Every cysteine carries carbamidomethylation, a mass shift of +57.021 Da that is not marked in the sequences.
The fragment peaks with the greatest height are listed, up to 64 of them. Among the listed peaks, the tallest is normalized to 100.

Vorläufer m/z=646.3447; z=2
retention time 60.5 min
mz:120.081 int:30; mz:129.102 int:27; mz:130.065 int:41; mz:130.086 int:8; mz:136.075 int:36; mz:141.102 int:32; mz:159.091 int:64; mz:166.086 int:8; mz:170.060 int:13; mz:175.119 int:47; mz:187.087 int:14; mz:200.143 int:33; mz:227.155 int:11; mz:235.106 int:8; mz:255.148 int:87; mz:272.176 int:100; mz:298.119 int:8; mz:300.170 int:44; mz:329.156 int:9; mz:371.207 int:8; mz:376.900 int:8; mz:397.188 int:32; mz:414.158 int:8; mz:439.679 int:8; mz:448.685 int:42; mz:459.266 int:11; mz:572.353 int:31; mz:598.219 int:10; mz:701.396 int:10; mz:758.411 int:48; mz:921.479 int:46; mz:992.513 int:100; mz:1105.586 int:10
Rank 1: WLAYGEIINGR (99%)
Modifications: none; Precursor error: +2.1 ppm; Intensity explained: 58%; Bond coverage: 8 of 10; Observed mass: 1290.675 Da; Order taken from the database: I8-G10
Peak identities:
136.075  imm. Y
159.091  imm. W
175.119  y1
235.106  int AY
272.176  a2
300.170  b2
329.156  y3-NH3
371.207  b3
459.266  y4
572.353  y5
701.396  y6
758.411  y7
921.479  y8
992.513  y9
1105.586  y10

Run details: In terms of species, the sample is from Arabidopsis thaliana. The sample: material: seedlings; time: 10 days growth; medium: liquid half-strength Murashige and Skoog with 1% sucrose; extract: microsomal fraction, anti-GFP immunoprecipitation. The digest was prepared with trypsin. Acquisition details: instrument Q Exactive HF, fragmentation HCD.